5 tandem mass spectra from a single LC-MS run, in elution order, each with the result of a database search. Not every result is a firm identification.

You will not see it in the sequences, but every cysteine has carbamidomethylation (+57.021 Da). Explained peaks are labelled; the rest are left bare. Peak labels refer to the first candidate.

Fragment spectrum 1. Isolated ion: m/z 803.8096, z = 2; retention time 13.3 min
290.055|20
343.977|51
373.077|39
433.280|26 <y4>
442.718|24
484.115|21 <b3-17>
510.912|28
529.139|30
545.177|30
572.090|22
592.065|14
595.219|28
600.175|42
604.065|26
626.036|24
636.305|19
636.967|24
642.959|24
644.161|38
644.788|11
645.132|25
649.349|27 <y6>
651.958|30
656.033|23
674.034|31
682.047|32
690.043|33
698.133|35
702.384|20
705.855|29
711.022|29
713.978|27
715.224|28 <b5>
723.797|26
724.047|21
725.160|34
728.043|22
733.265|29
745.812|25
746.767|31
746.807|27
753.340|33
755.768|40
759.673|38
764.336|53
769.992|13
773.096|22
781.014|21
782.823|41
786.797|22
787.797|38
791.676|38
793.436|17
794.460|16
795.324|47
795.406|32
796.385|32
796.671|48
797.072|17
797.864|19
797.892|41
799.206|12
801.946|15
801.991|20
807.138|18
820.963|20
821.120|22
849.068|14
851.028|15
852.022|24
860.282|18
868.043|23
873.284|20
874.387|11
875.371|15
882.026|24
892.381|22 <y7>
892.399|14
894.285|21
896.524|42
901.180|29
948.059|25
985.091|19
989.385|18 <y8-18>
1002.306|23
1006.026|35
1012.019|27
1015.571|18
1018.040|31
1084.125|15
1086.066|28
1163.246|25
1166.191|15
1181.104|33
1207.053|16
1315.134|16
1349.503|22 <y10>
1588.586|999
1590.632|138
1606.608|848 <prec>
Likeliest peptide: QEY(ph)VDY(ph)SESAKK
Estimated confidence: 85%
Elemental formula: C63H97N15O30P2; Cleavages seen: 4 of 11; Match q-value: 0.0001; Organism: Homo sapiens; Observed mass: 1605.605 Da

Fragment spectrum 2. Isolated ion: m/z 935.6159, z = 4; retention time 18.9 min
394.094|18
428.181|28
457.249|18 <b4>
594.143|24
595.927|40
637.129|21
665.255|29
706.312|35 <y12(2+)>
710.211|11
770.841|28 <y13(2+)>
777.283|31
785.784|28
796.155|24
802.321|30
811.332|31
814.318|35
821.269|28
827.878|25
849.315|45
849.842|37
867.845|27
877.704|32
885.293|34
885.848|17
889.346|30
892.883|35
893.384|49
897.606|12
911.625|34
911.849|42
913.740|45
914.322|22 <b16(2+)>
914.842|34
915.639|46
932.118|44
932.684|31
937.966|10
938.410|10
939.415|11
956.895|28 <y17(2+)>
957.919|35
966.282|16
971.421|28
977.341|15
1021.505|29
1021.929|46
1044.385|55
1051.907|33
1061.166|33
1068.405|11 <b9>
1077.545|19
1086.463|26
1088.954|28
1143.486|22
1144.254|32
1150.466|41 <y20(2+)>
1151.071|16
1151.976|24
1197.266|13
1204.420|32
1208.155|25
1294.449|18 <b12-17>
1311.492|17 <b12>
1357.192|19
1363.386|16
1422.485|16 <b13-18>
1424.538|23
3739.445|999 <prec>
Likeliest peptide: KAEQGS(ph)EEEGEGEEEEEEGGESKADDPY(ph)AHLSK
Estimated confidence: 50%
Other candidates: KAEQGS(ph)EEEGEGEEEEEEGGESKADDPYAHLS(ph)K - 5%
The doubt is over which residue is modified.
Observed mass: 3738.434 Da

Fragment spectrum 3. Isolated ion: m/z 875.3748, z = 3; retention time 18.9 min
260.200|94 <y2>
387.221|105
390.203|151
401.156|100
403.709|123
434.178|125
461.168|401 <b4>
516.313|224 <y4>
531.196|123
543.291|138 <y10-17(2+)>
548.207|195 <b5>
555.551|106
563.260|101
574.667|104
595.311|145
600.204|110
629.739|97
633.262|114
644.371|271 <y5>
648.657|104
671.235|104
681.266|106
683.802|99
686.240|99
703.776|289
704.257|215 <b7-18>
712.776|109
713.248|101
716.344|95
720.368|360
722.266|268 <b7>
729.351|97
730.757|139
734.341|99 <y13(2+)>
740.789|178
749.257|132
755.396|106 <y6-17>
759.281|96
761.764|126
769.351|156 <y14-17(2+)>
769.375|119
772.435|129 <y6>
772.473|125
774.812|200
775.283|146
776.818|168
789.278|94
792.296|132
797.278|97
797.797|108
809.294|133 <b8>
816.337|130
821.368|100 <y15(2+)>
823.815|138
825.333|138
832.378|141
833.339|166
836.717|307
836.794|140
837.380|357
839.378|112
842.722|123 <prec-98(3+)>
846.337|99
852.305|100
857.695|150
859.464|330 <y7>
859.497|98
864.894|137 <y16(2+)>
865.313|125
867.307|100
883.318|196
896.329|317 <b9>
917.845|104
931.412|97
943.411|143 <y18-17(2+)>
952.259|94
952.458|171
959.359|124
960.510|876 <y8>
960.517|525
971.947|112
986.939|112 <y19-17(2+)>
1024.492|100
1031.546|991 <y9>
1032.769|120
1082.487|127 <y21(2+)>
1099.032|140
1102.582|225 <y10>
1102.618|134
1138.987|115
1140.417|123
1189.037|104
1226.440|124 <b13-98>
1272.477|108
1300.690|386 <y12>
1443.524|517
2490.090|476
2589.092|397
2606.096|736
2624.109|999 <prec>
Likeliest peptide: MAEESSSSSSSSS(ph)PTAATSQQQQLK
Estimated confidence: 85%
Other candidates: MAEESSSSSSSS(ph)SPTAATSQQQQLK - 5%; MAEESSSSSSS(ph)SSPTAATSQQQQLK - 5%
The doubt is over which residue is modified.
Elemental formula: C99H167N30O49PS; Cleavages seen: 16 of 24; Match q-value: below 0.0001; Organism: Homo sapiens; Observed mass: 2623.103 Da

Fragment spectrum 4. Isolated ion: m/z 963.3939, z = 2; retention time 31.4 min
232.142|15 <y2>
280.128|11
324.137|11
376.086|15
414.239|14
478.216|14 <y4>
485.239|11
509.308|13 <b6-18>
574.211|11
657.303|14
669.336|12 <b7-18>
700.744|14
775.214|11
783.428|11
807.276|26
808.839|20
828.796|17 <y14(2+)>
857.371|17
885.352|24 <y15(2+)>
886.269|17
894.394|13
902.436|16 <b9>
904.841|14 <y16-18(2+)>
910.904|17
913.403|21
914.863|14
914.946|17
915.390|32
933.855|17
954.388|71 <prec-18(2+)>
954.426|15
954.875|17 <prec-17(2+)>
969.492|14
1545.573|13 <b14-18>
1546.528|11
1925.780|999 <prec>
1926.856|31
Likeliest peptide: VGLIGSCTNSSY(ph)EDMGR
Estimated confidence: 35%
Other candidates: VGLIGSCTNSS(ph)YEDMGR - 25%; VGLIGSCTNS(ph)SYEDMGR - 20%; VGLIGS(ph)CTNSSYEDMGR - 10%
The doubt is over which residue is modified.
Organism: Homo sapiens; Observed mass: 1924.773 Da

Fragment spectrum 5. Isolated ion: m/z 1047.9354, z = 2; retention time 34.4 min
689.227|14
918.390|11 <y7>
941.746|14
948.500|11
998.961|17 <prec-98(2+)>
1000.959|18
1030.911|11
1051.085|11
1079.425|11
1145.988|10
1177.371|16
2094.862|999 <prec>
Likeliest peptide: YFLHDDRDDGVDY(ph)WAK
Estimated confidence: 60%
Observed mass: 2093.856 Da

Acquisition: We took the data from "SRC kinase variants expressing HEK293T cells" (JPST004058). Organism of origin: Homo sapiens. Conditions of this sample: strain: HEK293T; material: cell lysate; extract: TiO2 phosphopeptide enrichment. The digestion used trypsin.